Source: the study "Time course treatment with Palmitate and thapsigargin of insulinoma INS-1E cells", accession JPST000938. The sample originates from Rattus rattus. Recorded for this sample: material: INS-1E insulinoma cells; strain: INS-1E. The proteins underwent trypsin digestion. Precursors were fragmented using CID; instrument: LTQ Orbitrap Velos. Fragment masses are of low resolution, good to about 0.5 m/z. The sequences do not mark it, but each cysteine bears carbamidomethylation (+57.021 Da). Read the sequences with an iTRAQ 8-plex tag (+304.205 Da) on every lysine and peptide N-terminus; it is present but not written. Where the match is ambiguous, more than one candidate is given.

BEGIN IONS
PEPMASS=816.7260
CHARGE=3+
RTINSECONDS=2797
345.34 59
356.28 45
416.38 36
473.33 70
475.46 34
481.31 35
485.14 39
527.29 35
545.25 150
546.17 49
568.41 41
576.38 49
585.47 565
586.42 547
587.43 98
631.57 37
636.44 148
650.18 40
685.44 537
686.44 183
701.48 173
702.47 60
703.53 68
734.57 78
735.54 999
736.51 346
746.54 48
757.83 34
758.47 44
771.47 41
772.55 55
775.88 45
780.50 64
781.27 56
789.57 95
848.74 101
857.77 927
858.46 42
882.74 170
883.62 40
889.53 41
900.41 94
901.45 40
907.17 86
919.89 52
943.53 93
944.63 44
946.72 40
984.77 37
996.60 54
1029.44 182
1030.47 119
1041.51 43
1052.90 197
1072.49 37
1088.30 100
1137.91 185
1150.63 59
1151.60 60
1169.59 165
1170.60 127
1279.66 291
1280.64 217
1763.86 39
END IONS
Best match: W[Dioxidation]IVPGGGM[Oxidation]EPEEEPDGAAVR (confidence 45%) or W[Dioxidation]IVP[Oxidation]GGGMEPEEEPDGAAVR (confidence 40%)
Positional isomers that this scan does not fully resolve.
Protein: Diphosphoinositol polyphosphate phosphohydrolase 3-alpha (Nudt11, D3ZYH3) | Protein positions: 45-64
Assigned peaks (best match): y3 at 345.34, y4 at 416.38, y5 at 473.33, y7 at 685.44, y9 at 943.53, y10 at 1072.49, y11 at 1169.59, y11(2+) at 585.47, y15(2+) at 780.50, y17(2+) at 857.77, y18(2+) at 907.17, b2 at 636.44, b3 at 735.54, b5 at 889.53, b6 at 946.72, b8 at 1150.63, b9 at 1279.66, b13 at 1763.86, b13(2+) at 882.74, b17(2+) at 1052.90, b18(2+) at 1088.30, b19(2+) at 1137.91, y11-18 at 1151.60, y15-18(2+) at 771.47, y17-18(2+) or y17-17(2+) at 848.74, y7 isotope at 686.44, b3 isotope at 736.51, y9 isotope at 944.63, y11 isotope at 1170.60, b9 isotope at 1280.64